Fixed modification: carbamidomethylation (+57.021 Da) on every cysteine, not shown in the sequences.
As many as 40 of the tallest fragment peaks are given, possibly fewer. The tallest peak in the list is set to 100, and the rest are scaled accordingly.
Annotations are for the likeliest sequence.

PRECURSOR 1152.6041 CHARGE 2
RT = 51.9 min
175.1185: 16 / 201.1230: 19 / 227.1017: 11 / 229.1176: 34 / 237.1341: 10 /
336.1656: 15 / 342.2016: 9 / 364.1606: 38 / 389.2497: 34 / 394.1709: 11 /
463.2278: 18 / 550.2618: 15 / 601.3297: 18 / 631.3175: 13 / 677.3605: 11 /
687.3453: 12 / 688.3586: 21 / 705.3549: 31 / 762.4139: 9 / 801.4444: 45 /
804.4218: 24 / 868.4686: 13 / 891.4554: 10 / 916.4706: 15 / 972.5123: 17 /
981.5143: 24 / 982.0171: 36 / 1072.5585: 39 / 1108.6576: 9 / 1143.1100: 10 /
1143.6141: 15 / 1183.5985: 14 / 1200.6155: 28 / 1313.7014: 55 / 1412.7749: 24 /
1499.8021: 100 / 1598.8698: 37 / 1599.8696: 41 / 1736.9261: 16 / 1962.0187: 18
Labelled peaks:
- 175.1185: y1 +R
- 389.2497: y3 +IT
- 601.3297: y5 +PD
- 688.3586: y6 +S
- 801.4444: y7 +L
- 916.4706: y8 +D
- 1072.5585: y10 +GV
- 1200.6155: y11 +Q
- 1313.7014: y12 +L
- 1412.7749: y13 +V
- 1499.8021: y14 +S
- 1598.8698: y15 +V
- 868.4686: y16 2+ +H
- 1962.0187: y18 +PE
- 981.5143: y18 2+
- 229.1176: b2 +EV
- 342.2016: b3 +L
- 705.3549: b6 +PEH
- 804.4218: b7 +V
- 891.4554: b8 +S
- 1183.5985: y11-NH3
- 687.3453: b6-H2O
- 972.5123: b9-H2O
- 201.1230: a2
- 677.3605: a6
- 1143.1100: precursor-H2O 2+
- 227.1017: int. PE
- 237.1341: int. HV
- 364.1606: int. PEH
- 463.2278: int. PEHV
- 550.2618: int. PEHVS
- 982.0171: y18 2+ 13C
- 1143.6141: precursor-H2O 2+ 13C
- 1599.8696: y15 13C
Shortlist:
1. EVLPEHVSVLQGVDLSPDITR picked at isotope +1 (90%)
Mods: none
Share of listed intensity explained: 92%
Bond coverage: 15 of 20
Order taken from the database: E1-V2, P4-E5, G12-V13, P17-D18, I19-T20

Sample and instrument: Taxon: Homo sapiens. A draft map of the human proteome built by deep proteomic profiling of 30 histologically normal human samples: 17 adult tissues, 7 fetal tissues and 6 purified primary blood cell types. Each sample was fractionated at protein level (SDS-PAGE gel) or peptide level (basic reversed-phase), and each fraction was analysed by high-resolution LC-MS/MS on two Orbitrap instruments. Experimental condition: clinical group: histologically normal; time: fetal; material: testis; extract: basic reversed-phase peptide fractionation; method: basic reversed-phase fractionation, LTQ Orbitrap Elite; fraction: 10. For digestion, trypsin was used. Fragmentation was carried out by HCD.